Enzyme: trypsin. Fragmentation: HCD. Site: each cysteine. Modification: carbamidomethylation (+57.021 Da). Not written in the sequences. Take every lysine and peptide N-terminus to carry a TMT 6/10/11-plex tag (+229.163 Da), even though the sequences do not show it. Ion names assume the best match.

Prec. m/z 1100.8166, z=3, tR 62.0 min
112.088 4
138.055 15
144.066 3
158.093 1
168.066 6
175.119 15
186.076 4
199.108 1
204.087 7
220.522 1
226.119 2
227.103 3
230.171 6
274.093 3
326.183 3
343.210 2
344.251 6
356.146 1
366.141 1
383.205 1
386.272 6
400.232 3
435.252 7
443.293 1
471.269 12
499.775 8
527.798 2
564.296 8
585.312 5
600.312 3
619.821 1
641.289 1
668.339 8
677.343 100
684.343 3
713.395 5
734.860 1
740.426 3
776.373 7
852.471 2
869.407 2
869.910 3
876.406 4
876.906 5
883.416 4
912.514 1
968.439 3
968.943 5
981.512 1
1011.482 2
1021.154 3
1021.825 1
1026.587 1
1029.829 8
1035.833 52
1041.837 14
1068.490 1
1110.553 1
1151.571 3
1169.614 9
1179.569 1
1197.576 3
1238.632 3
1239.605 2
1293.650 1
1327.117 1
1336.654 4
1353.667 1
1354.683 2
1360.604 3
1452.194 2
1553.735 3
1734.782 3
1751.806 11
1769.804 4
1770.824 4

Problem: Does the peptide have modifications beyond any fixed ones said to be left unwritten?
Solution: Affirmative: phosphorylation on S11 and phosphorylation on T15.

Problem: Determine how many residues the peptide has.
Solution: The peptide has 28 residues.

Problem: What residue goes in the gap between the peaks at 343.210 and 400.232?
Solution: The gap comes to 57.022. The residue that fits is glycine (G), residue mass 57.021.

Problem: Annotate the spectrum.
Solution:
  175.119 y1 +R
  343.210 y3 +PA
  400.232 y4 +G
  471.269 y5 +A
  600.312 y6 +E
  713.395 y7 +I
  435.252 y8 2+ +R
  499.775 y9 2+ +E
  564.296 y10 2+ +E
  677.343 y12 2+ +PE
  734.860 y13 2+ +D
  386.272 b1 +R
  443.293 b2 +G
  740.426 b5 +PAE
  912.514 b7 +TA
  527.798 b9 2+ +AA
  1169.614 b10 +D
  585.312 b10 2+
  158.093 y1-NH3
  326.183 y3-NH3
  383.205 y4-NH3
  852.471 y8-NH3
  981.512 y9-NH3
  1110.553 y10-NH3
  1239.605 y11-NH3
  1336.654 y12-NH3
  668.339 y12-H2O 2+
  776.373 y14-H3PO4 2+
  869.407 y16-H3PO4 2+
  1238.632 b11-H3PO4
  619.821 b11-H3PO4 2+
  684.343 b12-H3PO4 2+
  1553.735 b14-H3PO4
  199.108 internal PE-CO
  226.119 internal GPA
  227.103 internal PE
  356.146 internal PEE
  641.289 internal PEEER
  112.088 immonium R-NH3
  230.171 intact tag
  869.910 y16-H3PO4 2+ 13C

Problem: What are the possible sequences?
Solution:
1. RGPAETAAADS(+79.97)EADT(+79.97)DPEEERIEAGPAR (almost certain, 99%)

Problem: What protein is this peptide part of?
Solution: F-box only protein 31 (Fbxo31, Q3TQF0), residues 23 to 50.